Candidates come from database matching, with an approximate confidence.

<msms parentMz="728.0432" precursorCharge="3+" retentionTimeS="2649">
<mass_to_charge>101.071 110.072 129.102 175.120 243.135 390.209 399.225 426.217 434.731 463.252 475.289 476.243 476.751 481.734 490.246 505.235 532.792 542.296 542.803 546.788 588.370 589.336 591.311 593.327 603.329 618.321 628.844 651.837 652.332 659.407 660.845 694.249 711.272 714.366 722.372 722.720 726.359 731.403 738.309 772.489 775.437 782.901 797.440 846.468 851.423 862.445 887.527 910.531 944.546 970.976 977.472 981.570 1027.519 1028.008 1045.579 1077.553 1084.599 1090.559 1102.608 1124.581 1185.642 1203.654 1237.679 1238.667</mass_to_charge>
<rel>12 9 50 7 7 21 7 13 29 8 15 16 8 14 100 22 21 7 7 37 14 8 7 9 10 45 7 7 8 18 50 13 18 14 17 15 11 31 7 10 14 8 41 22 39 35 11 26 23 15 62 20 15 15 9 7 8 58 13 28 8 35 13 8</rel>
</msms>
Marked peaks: 490.25 is b8++, 977.47 is y8+, 1090.56 is y9+, 660.85 is b11++, 618.32 is y5+, 851.42 is b7+, 546.79 is b9++, 862.45 is y7+, 1203.65 is y10+, 731.40 is y6+, 505.24 is y4+, 390.21 is y3+, 722.37 is prec-NH3+++, 970.98 is y16++, 1027.52 is y17++, 481.73 is b8-NH3++, 714.37 is b6+, 426.22 is b7++, 101.07 is imm Q, 726.36 is b12++, 603.33 is b10++, 110.07 is imm H, 593.33 is y10-H2O++, 1185.64 is y10-H2O+, 652.33 is b11-NH3++, 782.90 is b13++, 651.84 is b11-H2O++, 243.14 is internal-EI, 175.12 is y1+
Proposed peptide: KLDEIDHQILDMLIDNTR
Probability correct: 0.99
Close rivals: n/a
Mods: none | Precursor mass error: -1.0 ppm | Backbone bonds with an ion: 13 of 17 | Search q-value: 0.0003

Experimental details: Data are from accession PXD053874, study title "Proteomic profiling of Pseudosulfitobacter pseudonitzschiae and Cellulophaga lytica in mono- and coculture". Species listed for the study: Cellulophaga lytica and Pseudosulfitobacter pseudonitzschiae. Experimental condition: material: cells from agar colonies; medium: RMAR agar (1.2% agar). Digestion protease: trypsin. MS2 spectra: HCD, acquired on Orbitrap Exploris 480.